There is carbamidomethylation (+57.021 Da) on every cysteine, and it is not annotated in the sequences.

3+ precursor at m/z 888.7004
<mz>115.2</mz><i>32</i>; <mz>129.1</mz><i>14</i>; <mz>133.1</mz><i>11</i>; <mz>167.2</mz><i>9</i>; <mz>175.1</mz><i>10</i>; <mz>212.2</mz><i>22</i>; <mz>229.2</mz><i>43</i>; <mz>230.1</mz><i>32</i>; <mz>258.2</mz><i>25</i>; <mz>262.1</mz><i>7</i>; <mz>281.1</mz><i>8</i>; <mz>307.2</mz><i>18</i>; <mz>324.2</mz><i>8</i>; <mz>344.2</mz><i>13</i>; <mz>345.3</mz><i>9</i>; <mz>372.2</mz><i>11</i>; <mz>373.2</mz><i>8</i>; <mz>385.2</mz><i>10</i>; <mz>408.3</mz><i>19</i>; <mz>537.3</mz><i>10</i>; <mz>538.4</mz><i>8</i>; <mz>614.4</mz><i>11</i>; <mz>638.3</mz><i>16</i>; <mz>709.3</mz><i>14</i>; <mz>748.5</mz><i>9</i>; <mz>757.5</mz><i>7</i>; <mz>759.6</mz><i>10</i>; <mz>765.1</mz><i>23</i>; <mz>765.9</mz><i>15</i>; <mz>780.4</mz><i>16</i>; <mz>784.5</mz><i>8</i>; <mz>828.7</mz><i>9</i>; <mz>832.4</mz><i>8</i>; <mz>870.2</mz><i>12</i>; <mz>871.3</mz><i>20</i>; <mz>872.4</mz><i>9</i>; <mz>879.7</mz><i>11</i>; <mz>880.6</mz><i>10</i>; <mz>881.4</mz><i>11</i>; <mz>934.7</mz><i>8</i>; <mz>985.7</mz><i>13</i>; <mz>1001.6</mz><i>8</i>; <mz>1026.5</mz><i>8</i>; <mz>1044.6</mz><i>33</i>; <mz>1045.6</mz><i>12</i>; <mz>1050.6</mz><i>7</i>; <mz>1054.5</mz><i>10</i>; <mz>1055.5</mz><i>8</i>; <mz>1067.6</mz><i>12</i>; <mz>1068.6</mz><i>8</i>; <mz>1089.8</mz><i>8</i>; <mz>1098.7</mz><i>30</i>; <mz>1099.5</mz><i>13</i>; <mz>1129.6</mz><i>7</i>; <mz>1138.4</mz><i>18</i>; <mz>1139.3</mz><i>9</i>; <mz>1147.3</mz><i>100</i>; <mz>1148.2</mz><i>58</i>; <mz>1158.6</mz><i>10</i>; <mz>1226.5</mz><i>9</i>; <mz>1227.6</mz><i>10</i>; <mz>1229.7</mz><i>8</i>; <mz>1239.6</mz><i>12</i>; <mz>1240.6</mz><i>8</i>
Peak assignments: 115.2 b2 | 129.1 y1-H2O | 212.2 b3 | 307.2 y2 | 344.2 a4 | 372.2 b4 | 408.3 y3 | 537.3 y4 | 638.3 y5 | 709.3 y6 | 765.1 y20+++ | 780.4 y7 | 871.3 y15++ | 881.4 y8 | 985.7 y17++ | 1067.6 y9 | 1068.6 y9 isotope | 1098.7 y19++ | 1147.3 y20++ | 1239.6 y11 | 1240.6 y11 isotope
Hits:
  GGPCPPETQCFGHGDWTAATETCK | 99%
Chemical formula: C111H162N32O39S3
Precursor error: -1.7 ppm
Matched intensity: 43%
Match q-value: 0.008
Source protein: EGF-like domain-containing protein (A0A913XYS0)
Location: 20-43
Species: Exaiptasia diaphana
Cleavage: one end was not made by the enzyme

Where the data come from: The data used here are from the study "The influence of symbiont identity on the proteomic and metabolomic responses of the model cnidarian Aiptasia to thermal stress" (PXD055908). The material is from Exaiptasia diaphana. Sample details: material: host tissue fraction (symbionts removed). Digestion: trypsin. Data were collected with HCD fragmentation on Orbitrap Fusion Lumos. Low-resolution MS/MS; allow 0.5 m/z on fragment masses.